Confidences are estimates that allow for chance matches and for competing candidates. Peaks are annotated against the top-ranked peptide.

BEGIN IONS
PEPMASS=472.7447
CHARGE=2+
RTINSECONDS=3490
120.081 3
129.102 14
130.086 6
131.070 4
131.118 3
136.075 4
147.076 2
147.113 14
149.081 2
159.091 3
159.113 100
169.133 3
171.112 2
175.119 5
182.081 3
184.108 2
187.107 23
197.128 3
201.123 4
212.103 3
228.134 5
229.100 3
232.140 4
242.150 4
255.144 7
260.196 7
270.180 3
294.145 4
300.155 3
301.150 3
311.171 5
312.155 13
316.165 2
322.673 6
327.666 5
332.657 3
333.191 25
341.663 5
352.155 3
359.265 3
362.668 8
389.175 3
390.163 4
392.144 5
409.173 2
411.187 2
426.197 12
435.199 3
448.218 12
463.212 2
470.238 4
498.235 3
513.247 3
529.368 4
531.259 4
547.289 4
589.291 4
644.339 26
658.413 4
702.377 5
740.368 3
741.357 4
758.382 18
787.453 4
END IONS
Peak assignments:
mz,ion
147.11,y1 +K
333.19,y2 +W
448.22,y3 +D
547.29,y4 +V
644.34,y5 +P
322.67,y5++
758.38,y6 +N
187.11,b2 +SV
301.15,b3 +N
129.10,y1-H2O
130.09,y1-NH3
316.17,y2-NH3
740.37,y6-H2O
741.36,y6-NH3
159.11,a2
169.13,internal PV-CO
184.11,internal NP-CO
197.13,internal PV
212.10,internal NP
311.17,internal VNP
312.16,internal PVD
426.20,internal NPVD
498.24,internal PVDW
159.09,immonium W
Call: SVNPVDWK
How sure: near certain, 99%
Modified residues: none | Chemical formula: C43H65N11O13 | Mass error: -1.6 ppm | Backbone bonds with an ion: 6 of 7 | Measured neutral mass: 943.475 Da | Peptide ends: one end was not made by the enzyme | Residues the ladder does not order: S1-V2

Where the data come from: In terms of species, the sample is from Marchantia polymorpha. Digest: trypsin. Peptides were fragmented with HCD and the spectra were recorded on Orbitrap Exploris 480.